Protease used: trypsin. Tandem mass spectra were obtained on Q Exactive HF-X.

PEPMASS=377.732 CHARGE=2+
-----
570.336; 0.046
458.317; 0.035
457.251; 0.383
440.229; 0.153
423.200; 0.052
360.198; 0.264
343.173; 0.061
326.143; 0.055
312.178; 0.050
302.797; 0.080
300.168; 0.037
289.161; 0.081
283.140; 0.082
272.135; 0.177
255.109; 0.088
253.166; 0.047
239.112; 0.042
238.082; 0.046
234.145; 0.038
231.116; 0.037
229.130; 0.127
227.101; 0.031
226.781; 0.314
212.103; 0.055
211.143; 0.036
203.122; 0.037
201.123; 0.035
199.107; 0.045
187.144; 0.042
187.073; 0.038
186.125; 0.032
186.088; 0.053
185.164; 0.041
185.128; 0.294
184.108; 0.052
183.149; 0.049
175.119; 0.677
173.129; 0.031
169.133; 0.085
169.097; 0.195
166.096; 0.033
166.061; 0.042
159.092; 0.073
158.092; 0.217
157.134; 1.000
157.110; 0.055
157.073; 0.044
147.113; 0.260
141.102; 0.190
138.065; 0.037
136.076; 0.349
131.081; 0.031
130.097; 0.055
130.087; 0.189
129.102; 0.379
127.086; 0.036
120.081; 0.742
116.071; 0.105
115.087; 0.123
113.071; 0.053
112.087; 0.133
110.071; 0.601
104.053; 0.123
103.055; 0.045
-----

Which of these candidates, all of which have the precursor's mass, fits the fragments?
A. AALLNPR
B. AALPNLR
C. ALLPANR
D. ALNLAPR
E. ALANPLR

Candidate C. In terms of matched b and y ions, the counts are 1 for A, 1 for B, 7 for C, 3 for D and 3 for E.

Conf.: 0.98
Ions assigned: 112.087 immonium R-NH3; 157.110 y1-H2O; 157.134 a2; 158.092 y1-NH3; 175.119 y1; 185.128 b2; 229.130 y4²⁺; 272.135 y2-NH3; 283.140 internal PAN; 289.161 y2; 343.173 y3-NH3; 360.198 y3; 440.229 y4-NH3; 457.251 y4; 570.336 y5